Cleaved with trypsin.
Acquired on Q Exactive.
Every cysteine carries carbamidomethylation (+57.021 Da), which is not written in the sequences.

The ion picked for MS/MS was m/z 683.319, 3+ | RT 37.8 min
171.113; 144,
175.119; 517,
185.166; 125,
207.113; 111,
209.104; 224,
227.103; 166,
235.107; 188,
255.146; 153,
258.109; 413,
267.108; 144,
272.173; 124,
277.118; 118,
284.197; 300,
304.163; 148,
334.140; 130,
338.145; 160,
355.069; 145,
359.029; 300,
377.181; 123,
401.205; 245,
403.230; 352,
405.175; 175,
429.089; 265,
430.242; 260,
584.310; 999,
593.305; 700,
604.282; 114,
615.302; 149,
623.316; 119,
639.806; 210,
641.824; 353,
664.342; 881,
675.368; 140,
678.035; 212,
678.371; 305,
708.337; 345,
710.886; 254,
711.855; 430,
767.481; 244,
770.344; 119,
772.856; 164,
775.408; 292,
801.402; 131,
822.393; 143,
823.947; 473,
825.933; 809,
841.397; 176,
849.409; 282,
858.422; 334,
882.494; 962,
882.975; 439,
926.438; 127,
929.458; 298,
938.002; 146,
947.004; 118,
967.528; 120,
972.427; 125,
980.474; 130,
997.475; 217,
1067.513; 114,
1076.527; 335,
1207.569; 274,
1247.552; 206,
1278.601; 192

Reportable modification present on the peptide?
Modifications to report: none.

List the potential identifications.
#1 AGEFVEHAMFAGHAYGTPR	99%

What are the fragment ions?
664.342: y6; 593.305: y5; 175.119: y1; 258.109: b3; 708.337: y13²⁺; 1076.527: y10; 858.422: y8; 929.458: y9; 1207.569: y11; 430.242: y4; 401.205: y7²⁺; 639.806: y12²⁺; 1247.552: b12; 1278.601: y12; 405.175: b4; 772.856: y14²⁺; 338.145: int EHA; 255.146: y2-NH3; 822.393: y15²⁺; 801.402: y7; 334.140: int GEF; 972.427: b9; 272.173: y2; 377.181: a4; 770.344: b7; 604.282: y11²⁺; 207.113: y4-NH3²⁺

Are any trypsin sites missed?
Count: 0.

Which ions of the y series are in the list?
y1, y2, y4, y5, y6, y7, y8, y9, y10, y11, y12, y13, y14 and y15.